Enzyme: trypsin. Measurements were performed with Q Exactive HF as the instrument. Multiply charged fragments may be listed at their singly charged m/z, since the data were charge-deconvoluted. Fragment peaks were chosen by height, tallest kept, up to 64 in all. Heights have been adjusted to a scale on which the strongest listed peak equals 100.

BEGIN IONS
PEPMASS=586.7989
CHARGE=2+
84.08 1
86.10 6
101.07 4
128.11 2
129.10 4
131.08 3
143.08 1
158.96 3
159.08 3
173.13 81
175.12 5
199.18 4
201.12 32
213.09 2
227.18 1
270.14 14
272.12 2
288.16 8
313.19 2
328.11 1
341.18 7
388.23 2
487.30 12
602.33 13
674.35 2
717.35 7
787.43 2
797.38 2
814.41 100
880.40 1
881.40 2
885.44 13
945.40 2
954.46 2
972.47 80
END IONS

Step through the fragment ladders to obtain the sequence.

Precursor: m/z 586.7989; charge: 2+; neutral mass: 1171.583 Da.

y series, read from the C-terminus, beginning at water plus a proton (19.018):
y1 175.12: +156.10 = R
y3 388.23: +213.11 = a gap that fits G + R, or N + V (order open)
y4 487.30: +99.07 = V
y5 602.33: +115.03 = D
y6 717.35: +115.02 = D
y7 814.41: +97.06 = P
y8 885.44: +71.03 = A
y9 972.47: +87.03 = S
From the last y ion to the intact peptide (MH+): 200.12 = a gap that fits L/I + S, or T + V (order open)

Stepping through the b ions from the N-terminus, beginning from a proton (1.007):
b2 201.12: +200.11 = a gap that fits L/I + S, or T + V (order open)
b3 288.16: +87.04 = S

What the steps support is <200.11>SAPDDV<213.11>R; they leave the rest open.

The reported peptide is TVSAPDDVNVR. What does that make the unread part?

200.11 Da is TV, whose residues add up to 200.116.
213.11 Da is NV, whose residues add up to 213.111.
Its calculated mass is 1171.583 Da, and the precursor gives 1171.583.

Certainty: high
Identified fragments: 131.08 -> SA-CO internal, 159.08 -> SA internal, 173.13 -> a2+, 175.12 -> y1+, 201.12 -> b2+, 213.09 -> PD internal, 270.14 -> b3-H2O+, 288.16 -> b3+, 313.19 -> VNV internal, 328.11 -> PDD internal, 341.18 -> b4-H2O+, 388.23 -> y3+, 487.30 -> y4+, 602.33 -> y5+, 717.35 -> y6+, 797.38 -> y7-NH3+, 814.41 -> y7+, 881.40 -> b9-H2O+, 885.44 -> y8+, 954.46 -> y9-H2O+, 972.47 -> y9+